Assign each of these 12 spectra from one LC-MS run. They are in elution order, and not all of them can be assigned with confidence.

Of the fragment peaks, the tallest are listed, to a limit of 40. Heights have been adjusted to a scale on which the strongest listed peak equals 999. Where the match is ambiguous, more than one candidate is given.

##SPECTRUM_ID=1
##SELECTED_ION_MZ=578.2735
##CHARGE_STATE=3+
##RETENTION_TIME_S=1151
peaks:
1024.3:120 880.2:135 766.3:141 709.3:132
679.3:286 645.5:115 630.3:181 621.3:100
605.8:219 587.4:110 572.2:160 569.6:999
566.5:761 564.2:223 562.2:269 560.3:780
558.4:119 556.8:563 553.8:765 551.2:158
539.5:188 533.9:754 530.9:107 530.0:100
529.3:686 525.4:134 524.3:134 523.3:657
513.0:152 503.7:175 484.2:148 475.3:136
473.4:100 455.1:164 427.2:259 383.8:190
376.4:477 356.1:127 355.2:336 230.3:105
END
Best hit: [TMT6plex]-NS[Phospho]SGPQSGWM[Oxidation]K[TMT6plex] (0.50); alternatively [TMT6plex]-NSS[Phospho]GPQSGWM[Oxidation]K[TMT6plex] (0.45)
Annotation, taking the likeliest candidate: 355.2 (y(3)(2+)), 376.4 (y(1)), 383.8 (y(4)(2+)), 427.2 (y(5)(2+)), 475.3 (b(7)-H2O(2+)), 484.2 (b(7)(2+)), 503.7 (b(8)-H2O(2+)), 513.0 (b(8)(2+)), 523.3 (y(2)), 524.3 (y(2) isotope), 530.9 (y(7)-H2O(2+)), 556.8 (b(9)-H3PO4(2+)), 605.8 (b(9)(2+)), 630.3 (b(10)-H3PO4(2+)), 679.3 (b(10)(2+)), 709.3 (y(3)), 766.3 (y(4)), 880.2 (b(6)), 1024.3 (b(8))

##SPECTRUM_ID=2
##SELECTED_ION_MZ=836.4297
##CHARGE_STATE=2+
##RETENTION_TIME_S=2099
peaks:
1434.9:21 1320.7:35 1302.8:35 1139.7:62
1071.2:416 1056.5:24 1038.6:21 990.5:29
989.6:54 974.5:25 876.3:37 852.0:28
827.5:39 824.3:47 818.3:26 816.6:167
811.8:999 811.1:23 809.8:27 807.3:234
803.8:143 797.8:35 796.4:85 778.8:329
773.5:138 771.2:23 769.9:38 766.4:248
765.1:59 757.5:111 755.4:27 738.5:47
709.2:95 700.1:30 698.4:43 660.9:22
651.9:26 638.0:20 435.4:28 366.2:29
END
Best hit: [TMT6plex]-LAAGRPFNT[Phospho]YPR (0.90)
Mods: a TMT 6/10/11-plex tag on the N-terminus and phosphorylation on T9 | Mass error: -2.9 ppm | Matched intensity: 9% | Residues whose order the peaks leave open: L1-R5, P6-N8, Y10-R12
Annotation: 435.4 (y(3)), 651.9 (b(10)-H3PO4(2+)), 698.4 (b(5)), 827.5 (precursor-H2O(2+)), 876.3 (y(7)-H3PO4), 974.5 (y(7)), 1038.6 (b(8)-H2O), 1056.5 (b(8)), 1139.7 (b(9)-H3PO4), 1302.8 (b(10)-H3PO4)

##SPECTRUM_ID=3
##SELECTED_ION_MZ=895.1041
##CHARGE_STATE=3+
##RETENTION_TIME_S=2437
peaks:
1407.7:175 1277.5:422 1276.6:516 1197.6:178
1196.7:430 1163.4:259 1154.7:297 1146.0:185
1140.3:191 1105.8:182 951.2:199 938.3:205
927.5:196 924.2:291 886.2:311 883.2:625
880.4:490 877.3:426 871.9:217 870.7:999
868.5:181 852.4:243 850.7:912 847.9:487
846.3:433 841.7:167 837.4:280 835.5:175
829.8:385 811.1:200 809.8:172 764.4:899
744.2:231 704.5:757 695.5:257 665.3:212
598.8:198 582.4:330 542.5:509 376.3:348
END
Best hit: [TMT6plex]-AASS[Phospho]PSNPAALPVASDSSPM[Oxidation]GSK[TMT6plex] (0.65); alternatively [TMT6plex]-AAS[Phospho]SPSNPAALPVASDSSPM[Oxidation]GSK[TMT6plex] (0.15); alternatively [TMT6plex]-AASSPS[Phospho]NPAALPVASDSSPM[Oxidation]GSK[TMT6plex] (0.05)
Annotation, taking the likeliest candidate: 376.3 (y(1)), 582.4 (b(10)(2+)), 704.5 (y(12)(2+)), 764.4 (y(5)), 880.4 (y(16)(2+)), 924.2 (b(7)), 938.3 (y(7)), 1105.8 (b(22)-H3PO4(2+)), 1140.3 (y(9)), 1154.7 (b(22)(2+)), 1163.4 (b(10)), 1276.6 (b(11)), 1277.5 (b(11) isotope), 1407.7 (y(12))

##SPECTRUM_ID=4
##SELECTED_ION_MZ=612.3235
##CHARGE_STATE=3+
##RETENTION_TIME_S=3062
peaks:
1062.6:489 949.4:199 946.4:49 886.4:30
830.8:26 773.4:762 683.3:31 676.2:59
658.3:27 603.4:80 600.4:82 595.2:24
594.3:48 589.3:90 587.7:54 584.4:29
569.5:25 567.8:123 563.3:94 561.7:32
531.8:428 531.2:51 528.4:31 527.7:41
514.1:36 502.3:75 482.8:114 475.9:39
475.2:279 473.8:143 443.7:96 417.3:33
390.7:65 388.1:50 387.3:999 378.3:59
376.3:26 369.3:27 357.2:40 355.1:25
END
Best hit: [TMT6plex]-LLASS[Phospho]PALPSSGAQAR (0.70); alternatively [TMT6plex]-LLAS[Phospho]SPALPSSGAQAR (0.15)
Annotation, taking the likeliest candidate: 357.2 (y(3)-NH3), 387.3 (y(8)(2+)), 443.7 (y(9)(2+)), 475.2 (b(7)(2+)), 482.8 (b(8)-H3PO4(2+)), 502.3 (y(5)), 531.8 (b(8)(2+)), 589.3 (y(6)), 676.2 (y(7)), 683.3 (b(5)-H3PO4), 773.4 (y(8)), 886.4 (y(9)), 949.4 (b(7)), 1062.6 (b(8))

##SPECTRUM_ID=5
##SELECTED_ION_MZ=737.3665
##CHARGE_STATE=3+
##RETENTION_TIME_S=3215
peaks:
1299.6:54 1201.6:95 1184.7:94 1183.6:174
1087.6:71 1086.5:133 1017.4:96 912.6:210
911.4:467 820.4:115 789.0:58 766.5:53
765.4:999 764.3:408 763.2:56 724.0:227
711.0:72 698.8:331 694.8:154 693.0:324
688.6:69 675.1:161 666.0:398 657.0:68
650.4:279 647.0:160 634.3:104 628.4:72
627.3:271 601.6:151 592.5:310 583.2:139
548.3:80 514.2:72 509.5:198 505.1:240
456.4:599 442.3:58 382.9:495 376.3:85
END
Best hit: [TMT6plex]-GNLLHFPSS[Phospho]QGEEEK[TMT6plex] (0.90); alternatively [TMT6plex]-GNLLHFPS[Phospho]SQGEEEK[TMT6plex] (0.05)
Mods: a TMT 6/10/11-plex tag on the N-terminus, phosphorylation on S9 and a TMT 6/10/11-plex tag on K15 | Mass error: -2.1 ppm | Matched intensity: 60% | Residues whose order the peaks leave open: G1-L3, P7-S8, S9-Q10
Annotation, taking the likeliest candidate: 376.3 (y(1)), 382.9 (b(5)(2+)), 456.4 (b(6)(2+)), 505.1 (y(2) or b(7)(2+)), 509.5 (y(7)-H3PO4(2+)), 514.2 (b(3)), 548.3 (b(8)(2+)), 583.2 (b(9)-H3PO4(2+)), 601.6 (y(8)(2+) or y(9)-H3PO4(2+)), 627.3 (b(4)), 628.4 (b(4) isotope), 634.3 (y(3)), 647.0 (b(10)-H3PO4(2+)), 650.4 (y(9)(2+)), 675.1 (b(11)-H3PO4(2+) or y(10)-H3PO4(2+)), 724.0 (y(10)(2+)), 763.2 (y(4)), 764.3 (b(5)), 789.0 (b(12)(2+)), 820.4 (y(5)), 911.4 (b(6)), 912.6 (b(6) isotope), 1017.4 (y(7)-H3PO4), 1201.6 (y(9)-H3PO4), 1299.6 (y(9))

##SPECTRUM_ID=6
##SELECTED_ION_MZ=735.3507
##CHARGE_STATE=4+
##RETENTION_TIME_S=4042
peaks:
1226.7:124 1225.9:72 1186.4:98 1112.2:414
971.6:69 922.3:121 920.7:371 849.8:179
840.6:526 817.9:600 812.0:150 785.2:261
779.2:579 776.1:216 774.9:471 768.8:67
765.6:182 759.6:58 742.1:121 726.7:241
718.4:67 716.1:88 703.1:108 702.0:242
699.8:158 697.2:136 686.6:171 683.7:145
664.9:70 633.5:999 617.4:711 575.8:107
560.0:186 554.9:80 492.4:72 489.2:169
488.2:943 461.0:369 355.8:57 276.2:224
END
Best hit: [TMT6plex]-LGPGRPLPTFPTSEC[Carbamidomethyl]TS[Phospho]DVEPDTR (0.60); alternatively [TMT6plex]-LGPGRPLPTFPTSEC[Carbamidomethyl]T[Phospho]SDVEPDTR (0.25)
Annotation, taking the likeliest candidate: 276.2 (y(2)), 355.8 (b(5)(2+)), 461.0 (b(7)(2+)), 488.2 (y(4)), 489.2 (y(4) isotope), 560.0 (b(9)(2+)), 617.4 (y(5)), 633.5 (b(10)(2+)), 840.6 (b(14)(2+)), 920.7 (b(7) or b(15)(2+)), 1112.2 (b(18)(2+)), 1225.9 (b(21)-H3PO4(2+))

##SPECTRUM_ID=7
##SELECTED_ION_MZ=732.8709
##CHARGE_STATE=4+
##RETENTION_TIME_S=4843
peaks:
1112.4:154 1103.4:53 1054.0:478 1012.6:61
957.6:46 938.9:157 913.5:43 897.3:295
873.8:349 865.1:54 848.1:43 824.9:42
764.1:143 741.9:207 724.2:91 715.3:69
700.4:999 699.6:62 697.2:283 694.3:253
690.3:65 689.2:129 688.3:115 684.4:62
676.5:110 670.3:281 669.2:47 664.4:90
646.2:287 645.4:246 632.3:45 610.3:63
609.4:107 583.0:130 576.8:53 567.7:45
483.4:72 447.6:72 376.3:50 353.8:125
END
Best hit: [TMT6plex]-VNVTVDYIRPAS[Phospho]PATETVPAFSER (0.80)
Annotation: 353.8 (y(6)(2+)), 609.4 (y(5)), 645.4 (b(9)(2+)), 688.3 (y(6)-H2O), 689.2 (y(6)-NH3), 690.3 (y(6)-NH3 isotope), 694.3 (b(10)(2+)), 764.1 (b(12)-H3PO4(2+)), 848.1 (b(14)-H3PO4(2+)), 897.3 (b(14)(2+)), 938.9 (b(15)-H2O(2+) or b(15)-NH3(2+)), 1054.0 (b(17)-H2O(2+) or b(17)-NH3(2+)), 1112.4 (b(18)(2+))

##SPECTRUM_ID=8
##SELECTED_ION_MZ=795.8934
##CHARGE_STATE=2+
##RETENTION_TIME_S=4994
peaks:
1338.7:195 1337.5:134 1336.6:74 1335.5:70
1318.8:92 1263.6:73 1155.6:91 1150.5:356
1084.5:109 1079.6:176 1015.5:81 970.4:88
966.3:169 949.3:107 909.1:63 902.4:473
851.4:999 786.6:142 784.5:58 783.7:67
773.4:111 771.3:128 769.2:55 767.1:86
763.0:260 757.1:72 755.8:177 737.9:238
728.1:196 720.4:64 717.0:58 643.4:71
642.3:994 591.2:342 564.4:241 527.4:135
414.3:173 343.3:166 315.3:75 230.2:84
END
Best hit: [TMT6plex]-LALDMEIS[Phospho]AYR (0.99)
Mods: a TMT 6/10/11-plex tag on the N-terminus and phosphorylation on S8 | Mass error: -0.3 ppm | Matched intensity: 67% | Residues whose order the peaks leave open: S8-R11
Annotation: 315.3 (a(1)), 343.3 (b(1)), 414.3 (b(2)), 527.4 (b(3)), 591.2 (y(5)-H3PO4), 642.3 (b(4)), 643.4 (b(4) isotope), 720.4 (y(6)-H3PO4), 773.4 (b(5)), 786.6 (precursor-H2O(2+)), 851.4 (y(7)-H3PO4), 902.4 (b(6)), 949.3 (y(7)), 966.3 (y(8)-H3PO4), 1015.5 (b(7)), 1079.6 (y(9)-H3PO4), 1084.5 (b(8)-H3PO4), 1150.5 (y(10)-H3PO4), 1155.6 (b(9)-H3PO4), 1318.8 (b(10)-H3PO4)

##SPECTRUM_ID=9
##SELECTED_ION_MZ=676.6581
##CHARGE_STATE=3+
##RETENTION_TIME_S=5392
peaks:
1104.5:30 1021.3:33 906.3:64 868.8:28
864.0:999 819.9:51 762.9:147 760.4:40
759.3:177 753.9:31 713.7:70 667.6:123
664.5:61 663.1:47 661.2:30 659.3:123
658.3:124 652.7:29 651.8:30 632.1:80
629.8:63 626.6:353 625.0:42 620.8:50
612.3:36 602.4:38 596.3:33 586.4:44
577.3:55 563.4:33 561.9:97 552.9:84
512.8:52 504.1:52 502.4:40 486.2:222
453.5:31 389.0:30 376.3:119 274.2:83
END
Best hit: [TMT6plex]-SPLS[Phospho]PTETFSWPDVR (0.70); alternatively [TMT6plex]-S[Phospho]PLSPTETFSWPDVR (0.25)
Annotation, taking the likeliest candidate: 274.2 (y(2)), 389.0 (y(3)), 486.2 (y(4)), 504.1 (y(8)(2+)), 512.8 (b(8)-H3PO4(2+)), 552.9 (b(8)-H2O(2+)), 561.9 (b(8)(2+)), 586.4 (b(9)-H3PO4(2+)), 596.3 (b(4)-H3PO4), 626.6 (b(9)-H2O(2+)), 629.8 (b(10)-H3PO4(2+)), 667.6 (y(11)(2+)), 759.3 (y(6)), 760.4 (y(6) isotope), 762.9 (b(11)-H2O(2+)), 868.8 (b(13)-H2O(2+)), 906.3 (y(7)), 1021.3 (b(7)), 1104.5 (b(8)-H2O)

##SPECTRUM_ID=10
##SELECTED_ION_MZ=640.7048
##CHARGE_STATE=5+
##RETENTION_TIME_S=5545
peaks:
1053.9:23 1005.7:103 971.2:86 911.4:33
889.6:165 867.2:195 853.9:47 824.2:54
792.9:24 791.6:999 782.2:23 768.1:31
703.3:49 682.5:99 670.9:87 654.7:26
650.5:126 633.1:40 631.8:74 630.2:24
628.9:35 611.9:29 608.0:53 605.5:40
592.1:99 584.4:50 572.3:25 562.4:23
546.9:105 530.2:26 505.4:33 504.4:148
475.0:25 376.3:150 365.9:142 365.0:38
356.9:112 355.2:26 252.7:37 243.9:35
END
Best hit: [TMT6plex]-FDIYDPFHPTDEAYS[Phospho]PPPAPEQK[TMT6plex] (0.98)
Mods: a TMT 6/10/11-plex tag on the N-terminus, phosphorylation on S15 and a TMT 6/10/11-plex tag on K23 | Mass error: -3.6 ppm | Matched intensity: 59% | Residues whose order the peaks leave open: F1-I3, Y4-E12, P16-A19, P20-E21
Annotation: 252.7 (y(2)(2+)), 365.9 (y(4)(2+)), 376.3 (y(1)), 504.4 (y(2)), 505.4 (y(2) isotope), 546.9 (y(8)(2+)), 605.5 (b(3)), 791.6 (b(19)-H3PO4(3+)), 853.9 (b(12)(2+)), 889.6 (b(13)(2+)), 971.2 (b(14)(2+)), 1005.7 (b(15)-H3PO4(2+)), 1053.9 (b(16)-H3PO4(2+))

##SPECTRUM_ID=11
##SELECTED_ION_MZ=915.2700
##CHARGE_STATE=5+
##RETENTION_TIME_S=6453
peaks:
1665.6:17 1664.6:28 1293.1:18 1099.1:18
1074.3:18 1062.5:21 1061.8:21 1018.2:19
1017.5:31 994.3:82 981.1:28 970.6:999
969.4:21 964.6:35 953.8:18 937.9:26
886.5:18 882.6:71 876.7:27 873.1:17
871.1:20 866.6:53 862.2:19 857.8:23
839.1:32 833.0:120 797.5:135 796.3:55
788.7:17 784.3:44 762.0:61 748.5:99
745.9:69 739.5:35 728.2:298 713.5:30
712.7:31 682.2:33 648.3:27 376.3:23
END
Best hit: [TMT6plex]-LLEDS[Phospho]DS[Phospho]EDEAAPSPLQPALRPNPTAILDEAPK[TMT6plex]PK[TMT6plex] (0.60); alternatively [TMT6plex]-LLEDS[Phospho]DSEDEAAPS[Phospho]PLQPALRPNPTAILDEAPK[TMT6plex]PK[TMT6plex] (0.10); alternatively [TMT6plex]-LLEDSDS[Phospho]EDEAAPS[Phospho]PLQPALRPNPTAILDEAPK[TMT6plex]PK[TMT6plex] (0.05)
Annotation, taking the likeliest candidate: 376.3 (y(1)), 648.3 (b(9)-H3PO4(2+)), 748.5 (b(11)-H3PO4(2+)), 796.3 (y(18)(3+)), 797.5 (b(11)(2+)), 833.0 (b(12)(2+) or y(19)-H2O(3+)), 839.1 (y(19)(3+)), 876.7 (y(20)(3+)), 937.9 (y(22)(3+)), 970.6 (y(23)(3+)), 994.3 (y(24)(3+)), 1664.6 (b(12)), 1665.6 (b(12) isotope)

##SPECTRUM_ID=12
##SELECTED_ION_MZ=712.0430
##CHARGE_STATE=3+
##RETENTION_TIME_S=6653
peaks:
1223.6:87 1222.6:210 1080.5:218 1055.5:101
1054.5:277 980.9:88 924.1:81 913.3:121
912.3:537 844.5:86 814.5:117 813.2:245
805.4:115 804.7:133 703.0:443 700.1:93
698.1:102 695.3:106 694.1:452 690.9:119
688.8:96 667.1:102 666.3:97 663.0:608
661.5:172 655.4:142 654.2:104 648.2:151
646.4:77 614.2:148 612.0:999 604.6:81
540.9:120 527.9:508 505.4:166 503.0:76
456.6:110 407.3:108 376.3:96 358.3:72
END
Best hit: [TMT6plex]-LS[Phospho]GVM[Oxidation]VPAPIQDLEALR (0.90)
Mods: a TMT 6/10/11-plex tag on the N-terminus, phosphorylation on S2 and oxidation on M5 | Mass error: -1.7 ppm | Matched intensity: 54% | Residues whose order the peaks leave open: L1-V4, P7-A8, P9-I10, Q11-A15
Annotation: 358.3 (b(5)-H3PO4(2+)), 527.9 (y(9)(2+)), 540.9 (b(8)(2+)), 612.0 (y(11)(2+)), 648.2 (b(4)-H2O), 661.5 (y(12)(2+)), 666.3 (b(4)), 813.2 (b(5)), 844.5 (y(7)), 912.3 (b(6)), 913.3 (b(6) isotope), 924.1 (b(15)(2+)), 980.9 (b(16)(2+)), 1054.5 (y(9)), 1055.5 (y(9) isotope), 1080.5 (b(8)), 1222.6 (y(11)), 1223.6 (y(11) isotope)

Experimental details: organism=Homo sapiens. Recorded for this sample: strain: HEK293T; material: cells; extract: phosphopeptide enrichment (Fe-NTA); fraction: 6. The enzyme used for digestion was trypsin. The measurements used Orbitrap Fusion Lumos as the mass spectrometer and CID for fragmentation. MS2 resolution: low (0.5 m/z tolerance).